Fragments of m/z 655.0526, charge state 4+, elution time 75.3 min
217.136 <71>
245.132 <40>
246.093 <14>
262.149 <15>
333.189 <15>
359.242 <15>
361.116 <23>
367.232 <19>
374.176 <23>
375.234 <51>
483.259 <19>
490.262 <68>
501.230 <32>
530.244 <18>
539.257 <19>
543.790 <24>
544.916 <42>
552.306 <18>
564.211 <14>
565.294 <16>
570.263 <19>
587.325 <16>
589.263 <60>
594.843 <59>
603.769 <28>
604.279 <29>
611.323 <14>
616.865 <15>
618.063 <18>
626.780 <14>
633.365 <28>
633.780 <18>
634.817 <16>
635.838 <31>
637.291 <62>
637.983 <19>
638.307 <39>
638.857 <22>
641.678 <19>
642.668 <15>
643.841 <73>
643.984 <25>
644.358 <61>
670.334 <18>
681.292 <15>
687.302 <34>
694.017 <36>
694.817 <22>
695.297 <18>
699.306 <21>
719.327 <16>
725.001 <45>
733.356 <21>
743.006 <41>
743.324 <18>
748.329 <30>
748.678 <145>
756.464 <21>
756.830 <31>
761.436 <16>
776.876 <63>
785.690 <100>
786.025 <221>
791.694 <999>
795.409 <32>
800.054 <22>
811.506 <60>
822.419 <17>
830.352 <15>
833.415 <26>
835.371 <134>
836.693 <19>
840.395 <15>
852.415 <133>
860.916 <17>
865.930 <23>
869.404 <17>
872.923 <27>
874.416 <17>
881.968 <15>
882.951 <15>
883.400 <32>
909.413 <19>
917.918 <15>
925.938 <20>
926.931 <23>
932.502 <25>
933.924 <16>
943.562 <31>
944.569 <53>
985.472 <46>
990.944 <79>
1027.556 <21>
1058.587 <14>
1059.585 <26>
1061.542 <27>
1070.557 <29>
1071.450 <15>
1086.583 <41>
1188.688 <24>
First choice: LMEALEDHDDVQHVYANFDISR 99%
Modifications: none; Calculated monoisotopic mass: 2616.1915 Da; Precursor mass error: -3.9 ppm; Share of listed intensity explained: 49%; Backbone bonds with an ion: 12 of 21
Fragment assignments: 217.14 (a2), 245.13 (b2), 262.15 (y2), 374.18 (b3), 375.23 (y3), 490.26 (y4), 544.92 (b14³⁺), 626.78 (y21⁴⁺), 687.30 (y17³⁺), 725.00 (y18³⁺), 733.36 (y6-H2O), 748.33 (b19³⁺), 748.68 (y19³⁺), 786.03 (b20³⁺), 791.69 (y20³⁺), 822.42 (y7), 835.37 (y21³⁺), 933.92 (b16²⁺), 985.47 (y8), 990.94 (b17²⁺)

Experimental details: Proteolysis: trypsin. Run on LTQ Orbitrap Velos, fragmented with CID.